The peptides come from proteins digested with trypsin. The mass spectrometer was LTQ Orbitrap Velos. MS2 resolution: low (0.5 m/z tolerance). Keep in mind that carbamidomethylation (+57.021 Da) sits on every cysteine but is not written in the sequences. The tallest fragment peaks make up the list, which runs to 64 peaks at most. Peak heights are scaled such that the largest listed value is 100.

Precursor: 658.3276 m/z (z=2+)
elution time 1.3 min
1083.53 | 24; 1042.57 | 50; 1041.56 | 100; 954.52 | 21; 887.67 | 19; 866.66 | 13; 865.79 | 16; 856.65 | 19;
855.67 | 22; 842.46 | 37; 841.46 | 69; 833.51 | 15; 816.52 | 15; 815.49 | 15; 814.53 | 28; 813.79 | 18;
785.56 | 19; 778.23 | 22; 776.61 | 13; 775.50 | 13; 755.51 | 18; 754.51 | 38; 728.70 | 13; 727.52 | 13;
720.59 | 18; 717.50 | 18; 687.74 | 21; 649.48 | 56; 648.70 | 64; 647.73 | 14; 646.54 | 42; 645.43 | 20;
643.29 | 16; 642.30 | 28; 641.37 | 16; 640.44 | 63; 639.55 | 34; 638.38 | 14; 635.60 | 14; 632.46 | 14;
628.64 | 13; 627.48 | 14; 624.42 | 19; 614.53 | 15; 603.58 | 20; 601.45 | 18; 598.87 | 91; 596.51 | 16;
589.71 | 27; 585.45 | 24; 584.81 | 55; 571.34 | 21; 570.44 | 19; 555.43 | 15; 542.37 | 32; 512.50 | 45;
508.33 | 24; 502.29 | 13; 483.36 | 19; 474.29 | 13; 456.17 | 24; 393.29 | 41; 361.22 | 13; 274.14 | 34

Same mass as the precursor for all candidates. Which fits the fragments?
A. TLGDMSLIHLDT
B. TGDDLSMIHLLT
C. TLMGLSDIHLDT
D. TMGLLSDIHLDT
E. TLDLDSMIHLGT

Answer: B, TGDDLSMIHLLT.

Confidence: probable
Other candidates: LCSLSVFDAFR as its M+1 isotope - outside chance
Peak identities for the leading candidate:
y4: 483.36
y5: 596.51
y6: 727.52
y7: 814.53
y9: 1042.57
b3: 274.14
b5: 502.29
b8: 833.51
b10: 1083.53
b10++: 542.37
b6-H2O: 571.34
a4: 361.22
a5: 474.29
b11++ or y11-H2O++: 598.87
y7 M+1: 815.49